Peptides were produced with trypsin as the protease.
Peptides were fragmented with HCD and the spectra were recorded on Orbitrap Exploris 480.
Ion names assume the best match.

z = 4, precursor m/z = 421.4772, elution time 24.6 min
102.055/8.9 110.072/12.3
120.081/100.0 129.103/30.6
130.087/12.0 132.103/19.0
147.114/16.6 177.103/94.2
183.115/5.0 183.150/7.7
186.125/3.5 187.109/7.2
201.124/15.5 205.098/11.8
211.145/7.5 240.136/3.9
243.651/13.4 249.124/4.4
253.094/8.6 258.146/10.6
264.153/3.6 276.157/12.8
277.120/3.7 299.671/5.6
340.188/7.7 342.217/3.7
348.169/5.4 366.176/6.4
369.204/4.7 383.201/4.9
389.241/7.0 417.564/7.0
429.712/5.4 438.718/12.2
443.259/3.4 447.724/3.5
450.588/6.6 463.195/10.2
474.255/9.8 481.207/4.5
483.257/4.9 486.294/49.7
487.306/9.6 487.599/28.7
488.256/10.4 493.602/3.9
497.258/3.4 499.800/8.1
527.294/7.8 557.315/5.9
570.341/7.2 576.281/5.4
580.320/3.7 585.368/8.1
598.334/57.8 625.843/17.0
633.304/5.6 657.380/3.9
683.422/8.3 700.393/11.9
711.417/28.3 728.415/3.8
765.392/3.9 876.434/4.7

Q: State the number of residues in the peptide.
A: The peptide is 15 residues long.

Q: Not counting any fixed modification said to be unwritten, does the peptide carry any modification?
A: No, nothing to report.

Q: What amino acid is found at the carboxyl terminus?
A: Lysine, written K.

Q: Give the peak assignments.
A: 102.055 -> imm. E; 110.072 -> imm. H; 120.081 -> imm. F; 129.103 -> y1-H2O; 130.087 -> y1-NH3; 147.114 -> y1; 177.103 -> a2; 183.150 -> int(PL-CO); 186.125 -> int(GK); 205.098 -> b2; 211.145 -> int(PL); 243.651 -> y4²⁺; 249.124 -> int(FE-CO); 253.094 -> int(HD); 258.146 -> y2-H2O; 276.157 -> y2; 277.120 -> int(FE); 340.188 -> int(PLE); 348.169 -> int(EVH-H2O); 366.176 -> int(EVH); 389.241 -> y3; 417.564 -> y11³⁺; 443.259 -> y8²⁺; 450.588 -> y12³⁺; 481.207 -> int(EVHD); 486.294 -> y4; 493.602 -> y13³⁺; 499.800 -> y9²⁺; 557.315 -> y10²⁺; 585.368 -> y5; 625.843 -> y11²⁺; 700.393 -> y6

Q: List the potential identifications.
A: GFEVHDLGKDVPLEK
P(correct): 0.99